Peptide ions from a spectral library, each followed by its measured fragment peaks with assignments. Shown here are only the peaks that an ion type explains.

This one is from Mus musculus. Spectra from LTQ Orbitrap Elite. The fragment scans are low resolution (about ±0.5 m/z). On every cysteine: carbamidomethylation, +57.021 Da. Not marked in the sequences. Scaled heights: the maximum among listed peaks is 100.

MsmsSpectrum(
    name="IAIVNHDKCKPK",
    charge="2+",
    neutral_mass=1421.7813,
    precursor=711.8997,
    mz=np.array([703.26, 1179.65, 763.44, 244.14, 660.42, 620.16, 610.86, 563.54, 1026.61, 1027.67, 912.50, 661.47, 913.62, 764.58, 532.23, 1125.68, 1126.57, 1034.57, 355.26]),
    intensity=np.array([100, 23, 16, 12, 11, 10, 10, 10, 9, 7, 6, 5, 4, 4, 3, 3, 3, 2, 2]),
    annotation=["p-H2O 2+", "b10", "b7", "y2", "y5", "y10 2+", "y10-H2O 2+", "y9 2+", "y8", "y8 isotope", "y7", "y5 isotope", "y7 isotope", "b7 isotope", "y4", "y9", "y9 isotope", "b9-NH3", "y3-NH3"]
)
Certainty: 99%

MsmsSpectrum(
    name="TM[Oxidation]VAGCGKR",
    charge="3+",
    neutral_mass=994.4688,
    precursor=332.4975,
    mz=np.array([374.43, 324.71, 326.56, 447.93, 303.24, 249.24, 289.25, 175.12]),
    intensity=np.array([100, 27, 19, 17, 9, 9, 8, 4]),
    annotation=["y7 2+", "y6 2+", "p-H2O 3+", "y8 2+", "y2", "b2", "y5 2+", "y1"]
)
Certainty: 99%